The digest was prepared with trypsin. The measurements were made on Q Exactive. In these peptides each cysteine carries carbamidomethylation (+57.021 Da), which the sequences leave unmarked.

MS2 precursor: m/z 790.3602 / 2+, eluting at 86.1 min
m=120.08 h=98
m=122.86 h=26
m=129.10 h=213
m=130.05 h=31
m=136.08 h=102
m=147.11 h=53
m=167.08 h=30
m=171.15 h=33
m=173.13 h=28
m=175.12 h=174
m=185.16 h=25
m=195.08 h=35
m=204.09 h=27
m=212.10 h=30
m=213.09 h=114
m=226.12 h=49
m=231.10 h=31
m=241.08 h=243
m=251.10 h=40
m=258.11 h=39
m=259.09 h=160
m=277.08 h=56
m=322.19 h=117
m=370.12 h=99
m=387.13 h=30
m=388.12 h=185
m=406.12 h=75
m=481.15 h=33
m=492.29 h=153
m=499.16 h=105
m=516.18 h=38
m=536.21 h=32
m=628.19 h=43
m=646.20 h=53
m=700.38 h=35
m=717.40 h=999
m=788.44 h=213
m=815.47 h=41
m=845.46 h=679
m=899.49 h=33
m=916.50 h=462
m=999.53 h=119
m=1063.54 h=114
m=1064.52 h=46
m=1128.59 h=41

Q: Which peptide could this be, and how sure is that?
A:
* EEEEM[+15.9949]AGAPQGLFR	99%

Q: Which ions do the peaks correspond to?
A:
120.08,Imm-F
175.12,y1
226.12,int PQ
231.10,a2
241.08,b2-H2O
259.09,b2
277.08,int EM[+15.9949]
322.19,y2
370.12,b3-H2O
388.12,int EEM[+15.9949]-H2O
406.12,int EEM[+15.9949]
492.29,y4
499.16,b4-H2O
646.20,b5-H2O
700.38,y6-NH3
717.40,y6
788.44,y7
845.46,y8
916.50,y9
999.53,y10-CH4SO
1063.54,y10